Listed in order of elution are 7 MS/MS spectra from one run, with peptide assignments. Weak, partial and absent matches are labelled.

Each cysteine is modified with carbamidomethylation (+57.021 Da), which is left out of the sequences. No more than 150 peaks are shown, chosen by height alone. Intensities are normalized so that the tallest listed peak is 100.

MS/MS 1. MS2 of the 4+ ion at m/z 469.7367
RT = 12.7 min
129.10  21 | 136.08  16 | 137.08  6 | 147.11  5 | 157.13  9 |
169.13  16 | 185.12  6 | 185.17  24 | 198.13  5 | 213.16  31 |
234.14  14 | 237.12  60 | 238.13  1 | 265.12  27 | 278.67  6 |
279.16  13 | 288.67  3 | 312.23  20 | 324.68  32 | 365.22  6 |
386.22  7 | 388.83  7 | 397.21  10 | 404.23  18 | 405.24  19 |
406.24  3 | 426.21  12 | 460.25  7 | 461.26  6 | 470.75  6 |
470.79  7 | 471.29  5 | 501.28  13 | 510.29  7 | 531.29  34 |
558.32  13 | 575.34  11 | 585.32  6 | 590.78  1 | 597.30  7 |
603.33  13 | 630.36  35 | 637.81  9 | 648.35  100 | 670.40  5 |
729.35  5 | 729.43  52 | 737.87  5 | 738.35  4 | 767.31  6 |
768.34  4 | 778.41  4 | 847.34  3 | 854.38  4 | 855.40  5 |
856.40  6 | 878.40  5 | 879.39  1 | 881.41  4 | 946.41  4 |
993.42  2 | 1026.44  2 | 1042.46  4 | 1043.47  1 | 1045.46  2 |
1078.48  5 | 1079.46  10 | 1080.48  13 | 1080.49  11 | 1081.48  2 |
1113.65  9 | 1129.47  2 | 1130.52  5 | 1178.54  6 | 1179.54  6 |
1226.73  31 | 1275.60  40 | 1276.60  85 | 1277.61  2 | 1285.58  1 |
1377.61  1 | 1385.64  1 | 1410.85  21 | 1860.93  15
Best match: AGKFPTPVSHNDDLYSK (confidence 90%)
Chemical formula: C84H126N22O27
Theoretical neutral mass: 1874.9163 Da
Bonds covered: 9 of 16
Neutral mass: 1874.918 Da
Residues whose order the peaks leave open: A1-F4, P7-V8, S9-H10, N11-D13
Fragment ions:
y1-H2O	129.10
b4	404.23
imm Y	136.08
y2	234.14
b5	501.28
y3	397.21
y11++	637.81
y4	510.29
b4-H2O	386.22
b16-H2O++	856.40
y1	147.11
y9	1078.48
y7	854.38

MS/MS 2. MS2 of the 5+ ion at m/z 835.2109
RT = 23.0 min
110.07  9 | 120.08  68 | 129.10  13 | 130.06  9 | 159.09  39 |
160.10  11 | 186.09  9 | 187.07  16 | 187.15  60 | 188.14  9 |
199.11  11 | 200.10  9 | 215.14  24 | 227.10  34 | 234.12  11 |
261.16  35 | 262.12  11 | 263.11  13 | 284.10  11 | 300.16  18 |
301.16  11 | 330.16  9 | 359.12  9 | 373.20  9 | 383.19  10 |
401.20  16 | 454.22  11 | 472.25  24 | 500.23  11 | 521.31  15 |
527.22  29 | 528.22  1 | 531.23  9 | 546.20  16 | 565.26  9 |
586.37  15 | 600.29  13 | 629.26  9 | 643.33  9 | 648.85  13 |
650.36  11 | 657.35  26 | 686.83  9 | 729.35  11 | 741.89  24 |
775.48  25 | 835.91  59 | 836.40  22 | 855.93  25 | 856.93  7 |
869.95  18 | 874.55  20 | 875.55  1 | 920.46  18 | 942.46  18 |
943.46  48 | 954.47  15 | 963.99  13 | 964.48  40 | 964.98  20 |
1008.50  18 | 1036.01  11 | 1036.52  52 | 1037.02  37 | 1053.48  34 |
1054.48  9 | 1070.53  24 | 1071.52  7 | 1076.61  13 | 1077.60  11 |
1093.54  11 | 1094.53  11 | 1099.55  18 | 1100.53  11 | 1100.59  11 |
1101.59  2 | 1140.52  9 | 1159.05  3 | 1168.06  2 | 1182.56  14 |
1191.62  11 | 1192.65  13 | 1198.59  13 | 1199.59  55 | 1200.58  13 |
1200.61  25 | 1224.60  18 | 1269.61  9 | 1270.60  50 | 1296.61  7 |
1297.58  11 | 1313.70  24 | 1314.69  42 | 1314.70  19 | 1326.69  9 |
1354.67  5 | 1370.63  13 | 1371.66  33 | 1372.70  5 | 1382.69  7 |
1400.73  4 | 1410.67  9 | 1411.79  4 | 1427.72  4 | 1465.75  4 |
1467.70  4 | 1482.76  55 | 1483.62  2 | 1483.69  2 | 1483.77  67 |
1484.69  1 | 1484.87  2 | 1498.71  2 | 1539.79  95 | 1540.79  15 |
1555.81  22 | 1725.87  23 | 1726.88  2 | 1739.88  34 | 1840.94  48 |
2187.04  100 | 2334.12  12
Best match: TLDKKPSSVEDLPEWNFDGSSTGQAPGHDSDVYLRPVK (confidence 90%)
Chemical formula: C183H279N49O63
Theoretical neutral mass: 4171.0134 Da
Bonds covered: 16 of 37
Neutral mass: 4171.018 Da
Residues whose order the peaks leave open: T1-L2, D3-K5, P6-D11, P13-E14, G19-S20, S21-T22, G23-A25, P26-H28, S30-D31, Y33-K38
Fragment ions:
b14	1539.79
imm F	120.08
y13 13C	1483.77
a2	187.15
y13	1482.76
imm W	159.09
PEWN internal	527.22
b12++	657.35
b11	1200.61
y6	775.48
b12	1313.70
b2	215.14
y13++	741.89
b15	1725.87
y7	874.55
b12 13C	1314.70
y16++	869.95
b16++	920.46
b5	586.37
b14 13C	1540.79
y9	1076.61
y1-H2O	129.10
b12-NH3++	648.85
y18++	963.99
y21++	1093.54
y10	1191.62
y21+++	729.35
y20++	1036.01
imm H	110.07
y13-NH3	1465.75
b15 13C	1726.88
y7 13C	875.55
Further peaks fit a co-eluting peptide: GELTAQQYEEFINK (2+), giving b2 187.07, y2 261.16, b3 300.16, b4 401.20, y4 521.31, y7 942.46, y10 1269.61

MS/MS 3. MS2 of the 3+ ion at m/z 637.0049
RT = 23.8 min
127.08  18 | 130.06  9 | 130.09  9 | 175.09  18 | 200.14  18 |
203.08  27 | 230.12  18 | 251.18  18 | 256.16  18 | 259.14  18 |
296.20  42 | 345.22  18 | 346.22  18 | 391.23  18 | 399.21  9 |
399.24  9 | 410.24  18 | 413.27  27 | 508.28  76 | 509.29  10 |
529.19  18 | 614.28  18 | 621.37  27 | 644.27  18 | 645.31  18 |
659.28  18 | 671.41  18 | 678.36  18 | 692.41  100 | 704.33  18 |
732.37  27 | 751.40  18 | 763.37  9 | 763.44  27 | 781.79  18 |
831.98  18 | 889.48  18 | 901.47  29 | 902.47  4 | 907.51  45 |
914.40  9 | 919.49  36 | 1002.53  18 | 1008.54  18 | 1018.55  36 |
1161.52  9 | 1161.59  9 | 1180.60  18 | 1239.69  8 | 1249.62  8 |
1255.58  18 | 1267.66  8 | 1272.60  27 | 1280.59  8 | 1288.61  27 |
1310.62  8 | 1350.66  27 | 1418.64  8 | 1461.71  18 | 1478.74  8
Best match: ITVVGATSGDTGSAAIYGLR (confidence 90%)
Chemical formula: C82H137N23O29
Theoretical neutral mass: 1907.9953 Da
Bonds covered: 9 of 19
Neutral mass: 1907.993 Da
Residues whose order the peaks leave open: I1-V4, G5-S8, G9-D10, G12-S13, G18-R20
Fragment ions:
y6	692.41
y4	508.28
y9	907.51
b3-H2O	296.20
b10	901.47
y7	763.44
b4	413.27
y5	621.37
b15	1288.61
y14-H2O	1350.66
y3	345.22
y9-H2O	889.48
y10	1008.54
y12	1180.60
y4 13C	509.29
y16-H2O	1478.74
y13-H2O	1249.62
b10 13C	902.47

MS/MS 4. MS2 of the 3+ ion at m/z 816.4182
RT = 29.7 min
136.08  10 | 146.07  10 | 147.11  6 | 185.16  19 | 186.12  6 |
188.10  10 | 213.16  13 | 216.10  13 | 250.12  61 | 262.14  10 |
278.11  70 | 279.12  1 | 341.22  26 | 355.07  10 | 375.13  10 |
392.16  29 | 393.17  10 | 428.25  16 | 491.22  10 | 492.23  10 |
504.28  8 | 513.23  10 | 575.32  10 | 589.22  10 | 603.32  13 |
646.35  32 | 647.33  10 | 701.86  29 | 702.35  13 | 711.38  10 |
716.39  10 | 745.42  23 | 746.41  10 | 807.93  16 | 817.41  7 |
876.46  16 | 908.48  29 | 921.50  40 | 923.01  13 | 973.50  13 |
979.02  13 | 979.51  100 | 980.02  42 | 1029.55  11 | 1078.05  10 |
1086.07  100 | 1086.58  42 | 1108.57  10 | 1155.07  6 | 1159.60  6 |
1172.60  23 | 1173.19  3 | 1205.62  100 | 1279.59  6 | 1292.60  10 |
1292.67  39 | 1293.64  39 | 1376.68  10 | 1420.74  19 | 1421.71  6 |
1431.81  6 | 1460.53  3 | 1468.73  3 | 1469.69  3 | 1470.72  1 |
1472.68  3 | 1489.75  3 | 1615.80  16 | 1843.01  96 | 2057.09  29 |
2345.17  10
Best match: NYNVDPNSIGRLEVGTETLLDK (confidence 90%)
Chemical formula: C105H171N29O38
Theoretical neutral mass: 2446.2340 Da
Bonds covered: 8 of 21
Neutral mass: 2446.233 Da
Residues whose order the peaks leave open: N1-Y2, P6-E13, G15-L20
Fragment ions:
b2	278.11
a2	250.12
y17++	921.50
b3	392.16
y8	876.46
y18++	979.02
b5-NH3	589.22
b3-NH3	375.13
imm Y	136.08
y2	262.14
b4	491.22
y1	147.11
b13	1472.68
b2 13C	279.12

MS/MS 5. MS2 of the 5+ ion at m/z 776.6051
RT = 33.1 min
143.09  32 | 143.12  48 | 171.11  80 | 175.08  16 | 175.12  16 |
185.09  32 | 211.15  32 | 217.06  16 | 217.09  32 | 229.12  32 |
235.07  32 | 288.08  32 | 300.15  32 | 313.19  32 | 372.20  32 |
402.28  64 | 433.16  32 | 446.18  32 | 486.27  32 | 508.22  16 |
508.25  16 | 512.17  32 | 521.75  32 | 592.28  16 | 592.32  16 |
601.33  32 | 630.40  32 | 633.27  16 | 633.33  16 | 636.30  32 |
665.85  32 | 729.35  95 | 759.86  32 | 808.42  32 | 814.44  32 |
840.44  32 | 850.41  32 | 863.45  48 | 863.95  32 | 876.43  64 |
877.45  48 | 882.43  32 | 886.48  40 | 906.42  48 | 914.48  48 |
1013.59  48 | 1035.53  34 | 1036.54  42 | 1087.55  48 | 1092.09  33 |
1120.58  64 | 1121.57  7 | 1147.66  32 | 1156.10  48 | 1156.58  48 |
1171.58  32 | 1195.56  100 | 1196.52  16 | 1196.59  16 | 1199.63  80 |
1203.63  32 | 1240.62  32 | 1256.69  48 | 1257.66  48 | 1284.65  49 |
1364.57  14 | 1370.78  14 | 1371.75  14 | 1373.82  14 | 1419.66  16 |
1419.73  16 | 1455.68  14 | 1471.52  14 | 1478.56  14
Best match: AVEALFRPSDLGLEAAGIDQTTYNSIIKCDLDVRK (confidence 60%)
Neutral mass: 3877.989 Da
Fragment ions:
b11	1199.63
b2	171.11
y3	402.28
a2	143.12
b12	1256.69
b3	300.15
b9++	486.27
y5	630.40
b17-H2O++	840.44

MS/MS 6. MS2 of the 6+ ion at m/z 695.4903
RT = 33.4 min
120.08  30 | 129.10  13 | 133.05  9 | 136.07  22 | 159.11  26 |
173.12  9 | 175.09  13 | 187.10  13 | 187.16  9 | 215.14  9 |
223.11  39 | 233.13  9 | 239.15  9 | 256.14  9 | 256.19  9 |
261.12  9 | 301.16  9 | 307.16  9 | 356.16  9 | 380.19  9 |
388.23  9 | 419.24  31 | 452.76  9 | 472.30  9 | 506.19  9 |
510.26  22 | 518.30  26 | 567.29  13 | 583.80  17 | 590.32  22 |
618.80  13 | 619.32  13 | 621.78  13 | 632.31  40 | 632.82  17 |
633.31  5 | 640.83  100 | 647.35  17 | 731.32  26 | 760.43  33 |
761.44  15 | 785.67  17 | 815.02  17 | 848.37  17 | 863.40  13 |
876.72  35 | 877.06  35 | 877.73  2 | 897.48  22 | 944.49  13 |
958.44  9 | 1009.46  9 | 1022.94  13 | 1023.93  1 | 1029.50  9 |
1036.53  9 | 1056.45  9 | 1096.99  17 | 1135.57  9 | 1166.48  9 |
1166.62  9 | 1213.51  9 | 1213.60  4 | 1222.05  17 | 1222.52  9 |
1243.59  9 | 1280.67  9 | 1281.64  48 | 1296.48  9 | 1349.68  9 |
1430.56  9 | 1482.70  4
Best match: VRPFKFEDFNPYSVSYFWDKDEEDDDHLEVFPR (confidence 90%)
Chemical formula: C194H263N45O59
Theoretical neutral mass: 4166.8963 Da
Bonds covered: 15 of 32
Neutral mass: 4166.898 Da
Residues whose order the peaks leave open: V1-F6, P11-Y12, S13-S15, W18-E23, F31-R33
Fragment ions:
b10++	640.83
b10-NH3++	632.31
y21+++ 13C	877.06
y21+++	876.72
y6	760.43
y3	419.24
imm F	120.08
y17+++	731.32
y4	518.30
imm Y	136.07
b8++	510.26
y7	897.48
b9++	583.80
y5	647.35
y18+++	785.67
y10++	621.78
y14-H2O++	863.40
y16++	1022.94
PY-CO internal	233.13
b2-NH3	239.15
PY internal	261.12
b6++	388.23
b7++	452.76
EDFN internal	506.19
b9	1166.62

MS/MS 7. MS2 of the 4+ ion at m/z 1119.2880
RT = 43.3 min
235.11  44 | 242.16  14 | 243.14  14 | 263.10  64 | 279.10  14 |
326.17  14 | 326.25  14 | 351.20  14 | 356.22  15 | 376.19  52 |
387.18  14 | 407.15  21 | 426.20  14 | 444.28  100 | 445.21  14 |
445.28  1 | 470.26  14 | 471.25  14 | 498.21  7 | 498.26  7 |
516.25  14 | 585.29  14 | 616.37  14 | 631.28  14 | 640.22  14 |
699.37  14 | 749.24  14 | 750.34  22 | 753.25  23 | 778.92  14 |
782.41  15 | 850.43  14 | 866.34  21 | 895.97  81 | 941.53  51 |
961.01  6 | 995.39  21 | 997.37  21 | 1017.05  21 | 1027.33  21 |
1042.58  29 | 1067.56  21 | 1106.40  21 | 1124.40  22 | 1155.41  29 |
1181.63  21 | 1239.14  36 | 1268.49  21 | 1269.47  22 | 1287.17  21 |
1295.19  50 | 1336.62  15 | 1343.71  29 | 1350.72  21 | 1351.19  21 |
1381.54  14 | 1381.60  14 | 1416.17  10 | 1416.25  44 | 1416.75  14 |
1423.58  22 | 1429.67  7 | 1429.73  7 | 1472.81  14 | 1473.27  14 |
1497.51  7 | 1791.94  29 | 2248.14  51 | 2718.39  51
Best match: DFLSADEGCEYDQIIEIDLNTLEPHVNGPFTPDLATPISK (confidence 90%)
Chemical formula: C198H301N47O69S
Theoretical neutral mass: 4473.1210 Da
Bonds covered: 18 of 39
Neutral mass: 4473.123 Da
Residues whose order the peaks leave open: D1-F2, S4-C9, Y11-Q13, I17-L19, L22-E23, P24-H25, V26-N27, G28-F30, P32-L34, A35-T36, P37-K40
Fragment ions:
y4	444.28
y17++	895.97
b2	263.10
b3	376.19
y9	941.53
y21	2248.14
y25	2718.39
y24++	1295.19
y26++	1416.25
a2	235.11
y10	1042.58
y13	1343.71
b10	1124.40
b11-H2O	1269.47
b9	995.39
y19++	1017.05
y20++	1067.56
b10-H2O	1106.40
y25-H2O++	1350.72
y25-NH3++	1351.19
y7-H2O++	356.22
PDL internal	326.17
b4-H2O	445.21
DQII internal	470.26
IEID internal	471.25
b5-H2O	516.25
y6	616.37
b6-H2O	631.28
y15++	778.92
y26++ 13C	1416.75
y27++	1472.81
PDLAT internal	498.26
y4 13C	445.28

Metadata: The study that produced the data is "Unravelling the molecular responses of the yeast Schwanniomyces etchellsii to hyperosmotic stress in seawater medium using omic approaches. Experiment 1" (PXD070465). Experimental condition: organism: Schwanniomyces etchellsii; strain: CECT 11406; material: yeast cells. Proteolysis was carried out with trypsin. The measurements were made on TripleTOF 6600+.